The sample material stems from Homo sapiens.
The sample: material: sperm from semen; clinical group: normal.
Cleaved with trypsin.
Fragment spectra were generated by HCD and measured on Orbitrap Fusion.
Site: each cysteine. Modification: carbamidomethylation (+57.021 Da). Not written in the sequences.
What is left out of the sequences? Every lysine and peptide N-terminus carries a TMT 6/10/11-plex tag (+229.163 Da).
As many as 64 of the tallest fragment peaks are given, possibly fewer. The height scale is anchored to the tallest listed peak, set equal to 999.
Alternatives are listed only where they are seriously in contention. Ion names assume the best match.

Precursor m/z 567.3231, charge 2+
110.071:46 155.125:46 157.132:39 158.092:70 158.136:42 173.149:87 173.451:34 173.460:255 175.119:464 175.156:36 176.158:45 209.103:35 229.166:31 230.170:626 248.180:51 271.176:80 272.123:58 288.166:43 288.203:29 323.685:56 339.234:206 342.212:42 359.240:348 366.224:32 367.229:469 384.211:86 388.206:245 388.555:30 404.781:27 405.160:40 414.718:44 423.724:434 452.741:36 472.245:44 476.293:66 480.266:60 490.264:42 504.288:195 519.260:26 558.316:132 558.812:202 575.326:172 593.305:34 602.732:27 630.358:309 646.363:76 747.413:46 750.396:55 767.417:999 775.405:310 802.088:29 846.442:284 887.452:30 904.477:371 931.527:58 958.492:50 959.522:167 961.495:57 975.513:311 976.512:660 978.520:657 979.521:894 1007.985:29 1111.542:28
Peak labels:
m/z 767.417: y7
m/z 230.170: whole tag
m/z 367.229: b1
m/z 175.119: y1
m/z 423.724: b6 2+
m/z 359.240: y3
m/z 775.405: b5
m/z 630.358: y6
m/z 846.442: b6
m/z 388.206: b5 2+
m/z 339.234: a1
m/z 558.812: precursor-NH3 2+
m/z 504.288: b2
m/z 575.326: b3
m/z 959.522: b7
m/z 558.316: precursor-H2O 2+
m/z 384.211: y7 2+
m/z 271.176: y2-NH3
m/z 646.363: b4
m/z 158.092: y1-NH3
m/z 476.293: a2
m/z 480.266: b7 2+
m/z 272.123: internal AAE
m/z 931.527: a7
m/z 323.685: b4 2+
m/z 750.396: y7-NH3
m/z 747.413: a5
m/z 110.071: immonium H
m/z 414.718: b6-H2O 2+
m/z 342.212: y3-NH3
m/z 209.103: internal HA
m/z 288.203: y2
Call: HHAAEALR
Certainty: very high
Next best: none
Molecular formula: C46[13C]4H81N16[15N]O13
Error: +1.1 ppm
Intensity explained: 61%
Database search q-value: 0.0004
Source protein: Isoform 2 of Elongation factor 1-delta (EEF1D, P29692-2)
Neutral mass: 1132.632 Da